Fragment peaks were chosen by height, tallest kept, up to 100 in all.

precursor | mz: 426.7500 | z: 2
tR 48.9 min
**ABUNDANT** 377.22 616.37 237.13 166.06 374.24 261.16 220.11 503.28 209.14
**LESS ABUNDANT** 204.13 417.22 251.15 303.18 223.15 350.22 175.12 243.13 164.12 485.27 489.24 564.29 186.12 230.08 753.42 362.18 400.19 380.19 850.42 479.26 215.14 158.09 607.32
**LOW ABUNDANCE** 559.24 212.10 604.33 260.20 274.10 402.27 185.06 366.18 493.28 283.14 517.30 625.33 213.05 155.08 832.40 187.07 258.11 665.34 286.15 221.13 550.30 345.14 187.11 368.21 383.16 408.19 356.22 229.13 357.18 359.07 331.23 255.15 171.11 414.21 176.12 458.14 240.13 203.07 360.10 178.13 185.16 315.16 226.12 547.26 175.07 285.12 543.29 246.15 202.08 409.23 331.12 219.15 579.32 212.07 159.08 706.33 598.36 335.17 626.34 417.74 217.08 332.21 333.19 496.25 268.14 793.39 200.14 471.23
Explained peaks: 171.11: int(LG); 186.12: y2-H2O; 187.11: y2-NH3; 204.13: y2; 209.14: a2; 215.14: int(LE-CO); 223.15: int(HL-CO); 237.13: b2; 240.13: b4^2; 243.13: int(LE); 251.15: int(HL); 261.16: y3; 332.21: b3-H2O; 350.22: b3; 357.18: int(ELGG); 362.18: int(HLE-H2O); 368.21: y7-H2O^2; 374.24: y4; 377.22: y7^2; 380.19: int(HLE); 417.74: p-H2O^2; 479.26: b4; 485.27: y5-H2O; 493.28: int(HLEL); 503.28: y5; 598.36: y6-H2O; 616.37: y6; 753.42: y7
Proposed sequence: VHLELGGK
Conf.: firm, 99%
Modified residues: none; Formula: C38H65N11O11; Monoisotopic mass: 851.4865 Da; Share of listed intensity explained: 61%; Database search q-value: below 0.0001; Observed mass: 851.485 Da; Residues whose order the peaks leave open: G7-K8
Probable second peptide in the scan: AKDEDLSDAALK/3 at m/z 425.89, with 200.14: b2; 260.20: y2; 315.16: b3; 331.23: y3; 402.27: y4; 517.30: y5; 559.24: b5; 604.33: y6

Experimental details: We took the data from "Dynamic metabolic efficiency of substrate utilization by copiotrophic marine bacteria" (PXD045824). The study covers Alteromonas macleodii and Ruegeria pomeroyi DSS-3. The sample: strain: DSS-3; material: cells; medium: acetate. Peptides were produced with trypsin as the protease. The experiment used Orbitrap Fusion as its mass spectrometer.